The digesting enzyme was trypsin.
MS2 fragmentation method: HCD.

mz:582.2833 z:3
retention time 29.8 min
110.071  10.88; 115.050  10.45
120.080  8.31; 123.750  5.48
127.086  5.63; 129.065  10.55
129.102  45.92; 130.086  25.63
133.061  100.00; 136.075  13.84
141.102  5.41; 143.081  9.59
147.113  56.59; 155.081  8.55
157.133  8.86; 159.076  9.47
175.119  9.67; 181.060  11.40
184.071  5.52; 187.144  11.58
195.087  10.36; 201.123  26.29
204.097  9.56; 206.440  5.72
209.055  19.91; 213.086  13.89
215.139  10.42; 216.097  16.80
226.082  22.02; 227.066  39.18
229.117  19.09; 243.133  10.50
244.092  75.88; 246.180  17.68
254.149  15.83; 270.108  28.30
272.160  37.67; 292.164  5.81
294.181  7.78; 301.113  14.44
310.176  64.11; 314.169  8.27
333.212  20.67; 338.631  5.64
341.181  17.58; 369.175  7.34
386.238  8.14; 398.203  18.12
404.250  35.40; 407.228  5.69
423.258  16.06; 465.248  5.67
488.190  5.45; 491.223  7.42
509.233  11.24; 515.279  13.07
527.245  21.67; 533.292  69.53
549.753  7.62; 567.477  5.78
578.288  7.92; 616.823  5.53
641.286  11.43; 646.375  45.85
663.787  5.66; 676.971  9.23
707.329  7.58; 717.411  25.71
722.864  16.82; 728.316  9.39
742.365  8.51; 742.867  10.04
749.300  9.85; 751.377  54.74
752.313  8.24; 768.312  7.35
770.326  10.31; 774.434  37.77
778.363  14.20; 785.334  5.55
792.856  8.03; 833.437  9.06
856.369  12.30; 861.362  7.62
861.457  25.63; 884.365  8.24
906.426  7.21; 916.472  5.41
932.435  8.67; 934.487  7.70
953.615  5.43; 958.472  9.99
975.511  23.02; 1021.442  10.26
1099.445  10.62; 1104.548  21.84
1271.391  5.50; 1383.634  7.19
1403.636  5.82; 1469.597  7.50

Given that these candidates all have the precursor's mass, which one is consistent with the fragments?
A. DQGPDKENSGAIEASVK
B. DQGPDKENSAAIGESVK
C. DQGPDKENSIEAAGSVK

Choice A, DQGPDKENSGAIEASVK. Tally of matched b and y ions: 19 for A, 15 for B and 15 for C.

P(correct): 0.99
Peaks accounted for:
127.086 internal GP-CO
129.065 internal GA
129.102 y1-H2O
130.086 y1-NH3
147.113 y1
155.081 internal GP
159.076 internal AS
213.086 internal PD
215.139 internal IE-CO
216.097 a2
226.082 b2-H2O
227.066 b2-NH3
243.133 internal IE
244.092 b2
246.180 y2
270.108 internal GPD
301.113 b3
314.169 internal AIE
333.212 y3
341.181 internal PDK
386.238 y4-H2O
398.203 internal GPDK
404.250 y4
515.279 y5-H2O
533.292 y5
616.823 y12²⁺
641.286 b6
646.375 y6
717.411 y7
722.864 y14²⁺
742.365 y15-H2O²⁺
742.867 y15-NH3²⁺
751.377 y15²⁺
752.313 b7-H2O
770.326 b7
774.434 y8
861.457 y9
884.365 b8
958.472 y10-NH3
975.511 y10
1104.548 y11